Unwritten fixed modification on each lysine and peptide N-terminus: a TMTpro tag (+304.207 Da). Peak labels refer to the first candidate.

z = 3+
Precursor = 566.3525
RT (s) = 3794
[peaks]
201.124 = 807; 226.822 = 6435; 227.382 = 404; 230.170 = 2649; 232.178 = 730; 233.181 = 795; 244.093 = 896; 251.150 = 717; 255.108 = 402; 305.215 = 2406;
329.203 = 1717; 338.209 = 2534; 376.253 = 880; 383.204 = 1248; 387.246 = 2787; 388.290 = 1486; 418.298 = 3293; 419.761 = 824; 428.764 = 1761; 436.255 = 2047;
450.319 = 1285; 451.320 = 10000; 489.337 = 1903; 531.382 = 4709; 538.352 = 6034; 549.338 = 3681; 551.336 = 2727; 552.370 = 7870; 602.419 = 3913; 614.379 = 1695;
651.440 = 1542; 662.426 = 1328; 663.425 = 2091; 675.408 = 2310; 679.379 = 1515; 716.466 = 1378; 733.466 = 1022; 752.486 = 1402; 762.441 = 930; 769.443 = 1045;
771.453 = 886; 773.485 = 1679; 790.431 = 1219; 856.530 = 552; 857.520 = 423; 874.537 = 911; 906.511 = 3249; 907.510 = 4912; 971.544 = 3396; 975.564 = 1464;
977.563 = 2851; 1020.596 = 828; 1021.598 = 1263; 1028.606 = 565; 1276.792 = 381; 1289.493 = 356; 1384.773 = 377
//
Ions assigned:
451.32	y1 +K
552.37	y2 +T
651.44	y3 +V
752.49	y4 +T
418.30	b1 +L
531.38	b2 +L
602.42	b3 +A
716.47	b4 +N
773.49	b5 +G
874.54	b6 +T
856.53	b6-18
857.52	b6-17
1028.61	b8-18
305.22	cleaved tag
Best match: LLANGTATVTK (prob. 0.99)
Mods: only the fixed ones
Explained intensity: 34%
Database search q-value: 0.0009
Protein: Uncharacterized protein (Bd2443, Q6MKF1)
Measured neutral mass: 1696.036 Da

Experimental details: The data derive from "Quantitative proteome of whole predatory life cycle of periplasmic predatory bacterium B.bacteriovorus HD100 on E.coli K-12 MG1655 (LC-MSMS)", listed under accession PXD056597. Sample species: Bdellovibrio bacteriovorus HD100. The sample: strain: HD100 and K-12 MG1655; material: cell pellet; genotype: wild type; medium: Ca/HEPES buffer. Cleavage enzyme: trypsin. Mass spectrometer: Orbitrap Fusion Lumos.